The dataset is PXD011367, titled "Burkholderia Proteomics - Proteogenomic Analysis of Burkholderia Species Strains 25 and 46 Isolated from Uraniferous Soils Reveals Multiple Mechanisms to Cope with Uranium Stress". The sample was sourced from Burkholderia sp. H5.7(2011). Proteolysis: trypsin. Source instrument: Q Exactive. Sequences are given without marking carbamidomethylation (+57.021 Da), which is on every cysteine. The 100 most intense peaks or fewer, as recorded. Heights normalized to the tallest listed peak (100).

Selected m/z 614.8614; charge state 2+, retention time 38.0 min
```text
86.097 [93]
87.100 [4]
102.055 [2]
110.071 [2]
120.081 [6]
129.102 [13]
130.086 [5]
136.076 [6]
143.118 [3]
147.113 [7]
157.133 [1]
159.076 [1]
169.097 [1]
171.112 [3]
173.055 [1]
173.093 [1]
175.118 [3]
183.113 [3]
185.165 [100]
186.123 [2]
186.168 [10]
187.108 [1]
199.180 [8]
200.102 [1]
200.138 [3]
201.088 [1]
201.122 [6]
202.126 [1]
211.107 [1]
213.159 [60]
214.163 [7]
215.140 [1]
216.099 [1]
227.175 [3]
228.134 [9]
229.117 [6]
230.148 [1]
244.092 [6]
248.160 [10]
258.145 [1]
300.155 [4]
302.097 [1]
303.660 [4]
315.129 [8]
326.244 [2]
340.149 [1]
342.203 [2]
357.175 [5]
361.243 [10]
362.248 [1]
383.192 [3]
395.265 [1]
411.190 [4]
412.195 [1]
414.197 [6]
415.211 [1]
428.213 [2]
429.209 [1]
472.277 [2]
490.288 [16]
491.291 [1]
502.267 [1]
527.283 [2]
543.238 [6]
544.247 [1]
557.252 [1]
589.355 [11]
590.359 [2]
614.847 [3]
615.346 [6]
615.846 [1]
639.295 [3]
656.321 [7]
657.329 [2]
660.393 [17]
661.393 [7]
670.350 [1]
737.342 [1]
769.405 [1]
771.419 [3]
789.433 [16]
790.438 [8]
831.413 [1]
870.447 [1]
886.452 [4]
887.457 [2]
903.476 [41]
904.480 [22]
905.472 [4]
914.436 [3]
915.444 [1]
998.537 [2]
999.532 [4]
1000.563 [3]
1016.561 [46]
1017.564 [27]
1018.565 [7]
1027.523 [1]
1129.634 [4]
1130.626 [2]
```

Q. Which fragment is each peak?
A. 147.11 = y1 +K, 248.16 = y2 +T, 361.24 = y3 +L, 490.29 = y4 +E, 589.36 = y5 +V, 660.39 = y6 +A, 789.43 = y7 +E, 903.48 = y8 +N, 1016.56 = y9 +I, 213.16 = b2 +VI, 326.24 = b3 +I, 129.10 = y1-18, 130.09 = y1-17, 230.15 = y2-18, 472.28 = y4-18, 771.42 = y7-18, 886.45 = y8-17, 999.53 = y9-17, 185.17 = a2, 143.12 = int. AV-28, 171.11 = int. AV, 173.09 = int. EA-28, 199.18 = int. II-28, 200.14 = int. IN-28, 201.09 = int. EA, 201.12 = int. VE-28, 211.11 = int. VE-18, 215.14 = int. LT, 216.10 = int. NE-28, 227.18 = int. II, 228.13 = int. IN, 229.12 = int. VE, 244.09 = int. NE, 300.16 = int. EAV, 315.13 = int. NEA, 342.20 = int. VEL, 357.18 = int. INE, 414.20 = int. NEAV, 428.21 = int. INEA, 86.10 = imm L/I, 102.06 = imm E, 87.10 = imm L/I isotope, 186.17 = a2 isotope, 202.13 = int. VE-28 isotope, 214.16 = b2 isotope, 362.25 = y3 isotope, 491.29 = y4 isotope, 590.36 = y5 isotope, 661.39 = y6 isotope, 790.44 = y7 isotope, 887.46 = y8-17 isotope, 904.48 = y8 isotope, 1017.56 = y9 isotope, 1018.57 = y9 2nd isotope

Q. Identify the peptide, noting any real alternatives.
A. VIINEAVELTK
Confidence: very high, 99%